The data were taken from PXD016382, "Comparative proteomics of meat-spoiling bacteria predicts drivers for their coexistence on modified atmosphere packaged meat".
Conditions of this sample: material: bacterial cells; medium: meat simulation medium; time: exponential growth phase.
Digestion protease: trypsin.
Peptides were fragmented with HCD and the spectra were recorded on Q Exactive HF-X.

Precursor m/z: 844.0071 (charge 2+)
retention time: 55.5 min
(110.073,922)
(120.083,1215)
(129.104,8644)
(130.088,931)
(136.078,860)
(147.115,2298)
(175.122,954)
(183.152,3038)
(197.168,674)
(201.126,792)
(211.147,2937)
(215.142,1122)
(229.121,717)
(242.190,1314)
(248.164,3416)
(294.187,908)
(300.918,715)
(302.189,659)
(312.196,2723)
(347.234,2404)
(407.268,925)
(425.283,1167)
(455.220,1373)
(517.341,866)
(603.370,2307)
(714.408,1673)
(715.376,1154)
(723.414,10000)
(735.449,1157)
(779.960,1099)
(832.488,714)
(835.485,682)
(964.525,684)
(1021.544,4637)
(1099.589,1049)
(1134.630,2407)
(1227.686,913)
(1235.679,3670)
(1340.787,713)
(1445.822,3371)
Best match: KLPLTLGNDFAGIVTK [99%]
Chemical formula: C78H131N19O22; Calculated monoisotopic mass: 1685.9716 Da; Precursor error: +16.6 ppm; Cleavages seen: 12 of 15; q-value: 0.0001
Identified fragments: 147.12 y1; 248.16 y2; 347.23 y3; 517.34 y5; 735.45 y7; 964.53 y9; 1021.54 y10; 1134.63 y11; 1235.68 y12; 1445.82 y14; 723.41 y14^2; 779.96 y15^2; 242.19 b2; 1227.69 b12; 1340.79 b13; 129.10 y1-H2O; 130.09 y1-NH3; 714.41 y14-H2O^2; 835.49 precursor-NH3^2; 183.15 internal-LP-CO; 201.13 internal-VT; 211.15 internal-LP; 215.14 internal-LT; 294.19 internal-PLT-H2O; 312.20 internal-PLT; 425.28 internal-LPLT; 120.08 F immonium